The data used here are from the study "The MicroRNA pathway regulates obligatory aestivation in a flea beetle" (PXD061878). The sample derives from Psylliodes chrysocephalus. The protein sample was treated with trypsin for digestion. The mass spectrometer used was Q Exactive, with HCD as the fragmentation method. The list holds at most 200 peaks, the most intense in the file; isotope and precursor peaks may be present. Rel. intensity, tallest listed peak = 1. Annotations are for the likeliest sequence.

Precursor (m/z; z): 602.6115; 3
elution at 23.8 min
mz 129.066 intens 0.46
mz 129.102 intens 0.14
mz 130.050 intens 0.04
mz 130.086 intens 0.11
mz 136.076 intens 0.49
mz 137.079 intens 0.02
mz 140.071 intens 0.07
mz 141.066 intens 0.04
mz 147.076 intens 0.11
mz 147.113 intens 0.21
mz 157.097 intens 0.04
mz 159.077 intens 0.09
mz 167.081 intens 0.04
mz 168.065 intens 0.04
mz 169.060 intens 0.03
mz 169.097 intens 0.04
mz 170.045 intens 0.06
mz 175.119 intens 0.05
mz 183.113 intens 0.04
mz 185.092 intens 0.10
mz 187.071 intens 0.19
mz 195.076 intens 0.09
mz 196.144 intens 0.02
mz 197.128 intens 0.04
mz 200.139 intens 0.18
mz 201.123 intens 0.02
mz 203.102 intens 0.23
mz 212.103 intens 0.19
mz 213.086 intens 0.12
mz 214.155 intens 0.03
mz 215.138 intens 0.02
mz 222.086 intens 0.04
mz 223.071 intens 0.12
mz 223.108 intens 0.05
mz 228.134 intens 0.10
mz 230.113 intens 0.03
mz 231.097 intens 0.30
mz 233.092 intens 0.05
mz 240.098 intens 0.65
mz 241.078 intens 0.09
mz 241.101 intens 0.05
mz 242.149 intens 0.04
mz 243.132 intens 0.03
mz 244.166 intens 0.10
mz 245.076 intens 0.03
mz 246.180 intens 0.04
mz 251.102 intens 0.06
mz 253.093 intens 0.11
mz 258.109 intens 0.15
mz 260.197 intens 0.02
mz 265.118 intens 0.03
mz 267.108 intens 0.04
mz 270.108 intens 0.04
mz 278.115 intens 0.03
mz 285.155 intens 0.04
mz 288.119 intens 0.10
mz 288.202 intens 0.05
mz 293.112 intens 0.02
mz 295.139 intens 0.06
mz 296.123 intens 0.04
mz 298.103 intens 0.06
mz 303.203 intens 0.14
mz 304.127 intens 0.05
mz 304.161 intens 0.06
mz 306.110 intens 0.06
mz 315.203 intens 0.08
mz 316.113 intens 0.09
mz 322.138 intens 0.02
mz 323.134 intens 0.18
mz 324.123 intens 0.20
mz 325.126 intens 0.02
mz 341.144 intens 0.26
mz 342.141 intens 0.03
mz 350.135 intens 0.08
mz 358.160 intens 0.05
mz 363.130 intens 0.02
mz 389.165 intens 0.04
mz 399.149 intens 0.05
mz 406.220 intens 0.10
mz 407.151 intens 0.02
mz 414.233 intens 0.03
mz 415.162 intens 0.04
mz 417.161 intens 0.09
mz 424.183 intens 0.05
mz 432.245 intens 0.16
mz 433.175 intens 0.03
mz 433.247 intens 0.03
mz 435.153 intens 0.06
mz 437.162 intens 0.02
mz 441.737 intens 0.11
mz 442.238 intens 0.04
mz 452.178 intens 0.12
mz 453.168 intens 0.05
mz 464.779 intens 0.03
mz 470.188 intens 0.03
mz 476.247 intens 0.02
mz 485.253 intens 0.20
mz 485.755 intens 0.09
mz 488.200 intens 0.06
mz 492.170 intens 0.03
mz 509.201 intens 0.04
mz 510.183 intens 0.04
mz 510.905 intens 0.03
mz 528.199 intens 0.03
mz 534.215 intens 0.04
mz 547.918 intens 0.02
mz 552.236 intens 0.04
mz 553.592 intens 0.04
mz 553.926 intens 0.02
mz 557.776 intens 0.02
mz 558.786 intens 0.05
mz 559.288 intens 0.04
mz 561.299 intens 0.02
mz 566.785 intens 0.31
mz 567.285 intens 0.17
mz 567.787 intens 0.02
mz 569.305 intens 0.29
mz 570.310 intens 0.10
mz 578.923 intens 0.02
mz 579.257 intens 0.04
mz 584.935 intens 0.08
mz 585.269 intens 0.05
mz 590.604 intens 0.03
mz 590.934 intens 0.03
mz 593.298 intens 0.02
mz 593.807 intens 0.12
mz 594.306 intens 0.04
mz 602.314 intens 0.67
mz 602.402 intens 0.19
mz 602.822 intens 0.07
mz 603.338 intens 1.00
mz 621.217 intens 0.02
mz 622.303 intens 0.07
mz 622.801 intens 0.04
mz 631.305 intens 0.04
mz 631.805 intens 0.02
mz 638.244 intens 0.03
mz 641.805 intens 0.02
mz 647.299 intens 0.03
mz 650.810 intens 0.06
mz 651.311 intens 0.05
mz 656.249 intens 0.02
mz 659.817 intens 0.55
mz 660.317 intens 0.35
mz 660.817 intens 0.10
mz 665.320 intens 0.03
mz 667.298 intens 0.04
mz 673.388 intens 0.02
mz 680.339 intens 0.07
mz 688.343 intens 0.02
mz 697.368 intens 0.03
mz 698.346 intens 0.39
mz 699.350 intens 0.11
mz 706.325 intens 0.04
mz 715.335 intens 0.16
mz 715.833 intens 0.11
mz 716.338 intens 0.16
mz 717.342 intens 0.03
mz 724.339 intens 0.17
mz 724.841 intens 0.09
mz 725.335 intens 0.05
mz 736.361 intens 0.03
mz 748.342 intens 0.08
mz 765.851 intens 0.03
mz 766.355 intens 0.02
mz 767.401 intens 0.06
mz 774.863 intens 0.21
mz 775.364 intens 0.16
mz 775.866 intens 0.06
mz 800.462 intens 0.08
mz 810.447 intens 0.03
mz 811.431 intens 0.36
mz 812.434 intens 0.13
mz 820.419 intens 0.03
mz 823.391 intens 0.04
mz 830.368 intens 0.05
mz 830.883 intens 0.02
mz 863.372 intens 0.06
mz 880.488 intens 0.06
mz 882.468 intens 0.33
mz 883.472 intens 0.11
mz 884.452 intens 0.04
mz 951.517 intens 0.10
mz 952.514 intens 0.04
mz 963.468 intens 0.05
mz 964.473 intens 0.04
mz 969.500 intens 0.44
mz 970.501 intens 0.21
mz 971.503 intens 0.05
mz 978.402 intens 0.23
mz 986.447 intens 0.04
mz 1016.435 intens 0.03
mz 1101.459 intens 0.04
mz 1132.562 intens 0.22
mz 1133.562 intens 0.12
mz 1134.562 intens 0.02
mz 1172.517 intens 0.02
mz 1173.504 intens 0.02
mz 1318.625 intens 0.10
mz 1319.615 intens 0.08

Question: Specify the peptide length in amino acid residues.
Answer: 16 residues long.

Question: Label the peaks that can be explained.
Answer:
m/z 129.102: y1-H2O
m/z 130.086: y1-NH3
m/z 136.076: Imm-Y
m/z 137.079: Imm-Y isotope
m/z 141.066: int(SA-H2O)
m/z 147.113: y1
m/z 157.097: int(GV)
m/z 159.077: int(SA)
m/z 169.060: int(EG-H2O)
m/z 187.071: int(EG)
m/z 203.102: int(TE-CO)
m/z 213.086: int(TE-H2O)
m/z 215.138: int(LE-CO)
m/z 223.108: int(YS-CO)
m/z 230.113: a2
m/z 231.097: int(TE)
m/z 233.092: int(YS-H2O)
m/z 240.098: b2-H2O
m/z 241.101: b2-H2O isotope
m/z 243.132: int(LE)
m/z 246.180: y2
m/z 251.102: int(YS)
m/z 258.109: b2
m/z 265.118: int(EY-CO)
m/z 267.108: int(EH)
m/z 270.108: int(TEG-H2O)
m/z 285.155: y5 2+
m/z 288.119: int(TEG)
m/z 293.112: int(EY)
m/z 298.103: int(EGE-H2O)
m/z 303.203: y3
m/z 304.127: int(YSA-H2O)
m/z 316.113: int(EGE)
m/z 322.138: int(YSA)
m/z 341.144: b3-H2O
m/z 350.135: int(GEY)
m/z 406.220: y7 2+
m/z 414.233: y4-H2O
m/z 417.161: int(TEGE)
m/z 432.245: y4
m/z 433.247: y4 isotope
m/z 441.737: y8 2+
m/z 442.238: y8 2+ isotope
m/z 470.188: b4-H2O
m/z 476.247: y9-H2O 2+
m/z 485.253: y9 2+
m/z 485.755: y9 2+ isotope
m/z 488.200: b4
m/z 528.199: b5-NH3
m/z 557.776: y10-H2O 2+
m/z 566.785: y10 2+
m/z 567.285: y10 2+ isotope
m/z 567.787: y10 2+ 2nd isotope
m/z 569.305: y5
m/z 570.310: y5 isotope
m/z 622.303: y11-H2O 2+
m/z 622.801: y11-H2O 2+ isotope
m/z 631.305: y11 2+
m/z 631.805: y11 2+ isotope
m/z 650.810: y12-H2O 2+
m/z 651.311: y12-H2O 2+ isotope
m/z 656.249: b6-H2O
m/z 659.817: y12 2+
m/z 660.317: y12 2+ isotope
m/z 660.817: y12 2+ 2nd isotope
m/z 680.339: y6-H2O
m/z 698.346: y6
m/z 699.350: y6 isotope
m/z 715.335: y13-H2O 2+
m/z 715.833: y13-H2O 2+ isotope
m/z 716.338: y13-H2O 2+ 2nd isotope
m/z 724.339: y13 2+
m/z 724.841: y13 2+ isotope
m/z 765.851: y14-H2O 2+
m/z 766.355: y14-H2O 2+ isotope
m/z 774.863: y14 2+
m/z 775.364: y14 2+ isotope
m/z 775.866: y14 2+ 2nd isotope
m/z 811.431: y7
m/z 812.434: y7 isotope
m/z 830.368: b15 2+
m/z 882.468: y8
m/z 883.472: y8 isotope
m/z 969.500: y9
m/z 970.501: y9 isotope
m/z 971.503: y9 2nd isotope
m/z 1132.562: y10
m/z 1133.562: y10 isotope
m/z 1134.562: y10 2nd isotope
m/z 1318.625: y12

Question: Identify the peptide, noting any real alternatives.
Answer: EQTEGEYSALEHEGVK
Match confidence: 0.99

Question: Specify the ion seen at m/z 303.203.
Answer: Identity of m/z 303.203: y3 - the last 3 residues (GVK), charge 1+.

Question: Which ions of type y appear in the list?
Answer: y1, y2, y3, y4, y5, y6, y7, y8, y9, y10, y11, y12, y13 and y14.

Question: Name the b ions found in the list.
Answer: b2, b4 and b15.

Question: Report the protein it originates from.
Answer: Isopropylmalate dehydrogenase-like domain-containing protein (PSYICH_LOCUS6603, A0A9P0CSI2), residues 412 to 427.